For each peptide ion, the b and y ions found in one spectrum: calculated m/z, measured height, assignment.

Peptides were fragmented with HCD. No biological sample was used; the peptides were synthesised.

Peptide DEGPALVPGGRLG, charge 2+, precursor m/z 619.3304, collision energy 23
245.077, 30 "b_2"; 302.098, 20 "b_3"; 459.267, 20 "y_5"; 468.785, 140 "y_10++"; 470.188, 50 "b_5"
497.296, 130 "y_11++"; 556.320, 999 "y_6"; 581.814, 10 "b_12++"; 583.272, 160 "b_6"; 655.389, 300 "y_7"
682.341, 310 "b_7"; 768.473, 70 "y_8"; 839.510, 10 "y_9"; 936.562, 20 "y_10"; 993.584, 20 "y_11"

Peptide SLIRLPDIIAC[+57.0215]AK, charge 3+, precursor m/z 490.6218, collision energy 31
147.113, 50 "y_1"; 201.123, 140 "b_2"; 218.150, 80 "y_2"; 235.658, 10 "b_4++"; 281.655, 40 "y_5++"
378.181, 130 "y_3"; 398.240, 20 "b_7++"; 444.236, 20 "y_8++"; 449.218, 440 "y_4"; 470.309, 50 "b_4"
562.302, 320 "y_5"; 578.829, 120 "y_10++"; 583.393, 60 "b_5"; 635.371, 999 "y_11++"; 675.386, 80 "y_6"
680.445, 10 "b_6"; 691.913, 40 "y_12++"; 790.413, 40 "y_7"; 795.472, 470 "b_7"; 887.466, 30 "y_8"
908.556, 180 "b_8"; 1000.550, 20 "y_9"

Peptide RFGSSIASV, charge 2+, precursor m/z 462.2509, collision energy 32
118.086, 500 "y_1"; 205.118, 929 "y_2"; 276.155, 30 "y_3"; 324.677, 20 "b_6++"; 360.195, 20 "b_7++"
403.711, 20 "b_8++"; 448.230, 40 "b_4"; 535.262, 759 "b_5"; 648.346, 989 "b_6"; 719.383, 999 "b_7"
806.416, 320 "b_8"

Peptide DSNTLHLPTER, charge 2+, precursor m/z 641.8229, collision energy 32
175.119, 160 "y_1"; 203.066, 50 "b_2"; 304.162, 10 "y_2"; 317.109, 50 "b_3"; 376.706, 230 "y_6++"
405.209, 30 "y_3"; 418.157, 270 "b_4"; 433.248, 60 "y_7++"; 483.772, 70 "y_8++"; 502.262, 999 "y_4"
531.241, 60 "b_5"; 540.793, 100 "y_9++"; 584.309, 190 "y_10++"; 615.346, 599 "y_5"; 668.300, 290 "b_6"
752.405, 989 "y_6"; 781.384, 160 "b_7"; 865.489, 260 "y_7"; 966.537, 100 "y_8"; 1080.580, 30 "y_9"
1108.527, 10 "b_10"

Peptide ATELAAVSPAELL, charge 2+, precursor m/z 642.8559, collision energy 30
132.102, 460 "y_1"; 173.092, 170 "b_2"; 245.186, 889 "y_2"; 302.135, 400 "b_3"; 374.229, 70 "y_3"
415.219, 390 "b_4"; 445.266, 30 "y_4"; 486.256, 500 "b_5"; 542.318, 639 "y_5"; 557.293, 799 "b_6"
629.350, 999 "y_6"; 656.361, 669 "b_7"; 728.419, 30 "y_7"; 743.393, 350 "b_8"; 840.446, 30 "b_9"
911.483, 100 "b_10"; 1040.526, 190 "b_11"

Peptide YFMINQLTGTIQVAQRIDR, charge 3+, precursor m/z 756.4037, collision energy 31
175.119, 340 "y_1"; 311.139, 919 "b_2"; 403.230, 20 "y_3"; 429.251, 20 "y_7++"; 442.180, 220 "b_3"
493.281, 20 "y_8++"; 549.823, 20 "y_9++"; 555.264, 30 "b_4"; 628.857, 210 "y_11++"; 669.307, 20 "b_5"
679.381, 480 "y_12++"; 735.923, 450 "y_13++"; 799.952, 320 "y_14++"; 856.974, 999 "y_15++"; 910.449, 20 "b_7"
913.516, 549 "y_16++"; 979.036, 649 "y_17++"; 1052.570, 60 "y_18++"; 1098.638, 10 "y_9"

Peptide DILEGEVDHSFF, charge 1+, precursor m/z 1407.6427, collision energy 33
166.086, 30 "y_1"; 229.118, 470 "b_2"; 342.202, 470 "b_3"; 471.245, 370 "b_4"; 528.266, 260 "b_5"
537.246, 999 "y_4"; 652.273, 549 "y_5"; 657.309, 569 "b_6"; 751.341, 300 "y_6"; 756.377, 230 "b_7"
871.404, 190 "b_8"; 880.384, 70 "y_7"; 937.405, 410 "y_8"; 1008.463, 849 "b_9"; 1066.448, 180 "y_9"
1095.495, 709 "b_10"; 1179.532, 140 "y_10"; 1242.564, 200 "b_11"; 1292.616, 70 "y_11"

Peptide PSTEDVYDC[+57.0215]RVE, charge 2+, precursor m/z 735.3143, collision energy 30
185.092, 350 "b_2"; 286.140, 120 "b_3"; 403.230, 60 "y_3"; 415.182, 200 "b_4"; 530.209, 470 "b_5"
563.261, 859 "y_4"; 612.253, 140 "b_10++"; 629.278, 120 "b_6"; 661.788, 110 "b_11++"; 678.288, 380 "y_5"
841.351, 999 "y_6"; 907.368, 90 "b_8"; 940.419, 470 "y_7"; 1055.446, 629 "y_8"; 1184.489, 360 "y_9"
1285.536, 539 "y_10"; 1372.568, 500 "y_11"

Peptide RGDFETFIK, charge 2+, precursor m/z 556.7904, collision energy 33
147.113, 629 "y_1"; 260.197, 270 "y_2"; 329.157, 130 "b_3"; 353.661, 50 "b_6++"; 407.265, 60 "y_3"
476.225, 50 "b_4"; 508.313, 70 "y_4"; 605.268, 260 "b_5"; 706.315, 649 "b_6"; 853.384, 999 "b_7"
966.468, 300 "b_8"

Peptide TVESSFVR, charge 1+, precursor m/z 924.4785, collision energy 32
175.119, 929 "y_1"; 201.123, 360 "b_2"; 274.187, 110 "y_2"; 330.166, 170 "b_3"; 417.198, 220 "b_4"
504.230, 160 "b_5"; 595.320, 999 "y_5"

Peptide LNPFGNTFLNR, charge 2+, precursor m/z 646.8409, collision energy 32
175.119, 40 "y_1"; 228.134, 240 "b_2"; 289.162, 50 "y_2"; 325.187, 20 "b_3"; 402.246, 70 "y_3"
484.751, 20 "y_8++"; 533.277, 999 "y_9++"; 549.314, 100 "y_4"; 590.299, 30 "y_10++"; 650.362, 110 "y_5"
764.405, 110 "y_6"; 821.426, 679 "y_7"; 968.495, 340 "y_8"; 1065.548, 589 "y_9"; 1179.591, 10 "y_10"